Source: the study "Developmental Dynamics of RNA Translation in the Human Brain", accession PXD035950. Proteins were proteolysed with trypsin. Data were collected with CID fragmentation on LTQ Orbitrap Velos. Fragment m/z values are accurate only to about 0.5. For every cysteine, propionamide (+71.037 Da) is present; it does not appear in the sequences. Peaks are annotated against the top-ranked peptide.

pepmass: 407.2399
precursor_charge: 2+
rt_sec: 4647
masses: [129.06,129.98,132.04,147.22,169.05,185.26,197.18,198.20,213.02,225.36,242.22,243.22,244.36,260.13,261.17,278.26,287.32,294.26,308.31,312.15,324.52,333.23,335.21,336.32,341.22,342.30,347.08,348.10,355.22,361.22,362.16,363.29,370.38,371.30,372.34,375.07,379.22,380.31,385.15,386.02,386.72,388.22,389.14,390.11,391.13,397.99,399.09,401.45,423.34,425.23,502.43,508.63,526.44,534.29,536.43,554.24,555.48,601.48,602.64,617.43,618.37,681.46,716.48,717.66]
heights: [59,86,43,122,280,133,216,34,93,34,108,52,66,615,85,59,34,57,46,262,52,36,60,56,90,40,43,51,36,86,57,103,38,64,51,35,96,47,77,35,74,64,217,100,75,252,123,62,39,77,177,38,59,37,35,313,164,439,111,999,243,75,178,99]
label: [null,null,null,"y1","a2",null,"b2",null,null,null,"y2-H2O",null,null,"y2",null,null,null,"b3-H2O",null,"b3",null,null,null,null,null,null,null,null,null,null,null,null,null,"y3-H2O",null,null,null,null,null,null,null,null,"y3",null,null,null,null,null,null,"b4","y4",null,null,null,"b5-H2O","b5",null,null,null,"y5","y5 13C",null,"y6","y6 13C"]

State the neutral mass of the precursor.
Result 812.465 Da; calc: (m/z − 1.00728) × 2.

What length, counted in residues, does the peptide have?
It contains 7 residues.

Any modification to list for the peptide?
None to report.

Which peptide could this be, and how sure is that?
PVDLELK
Confidence: 99%
Could also be: none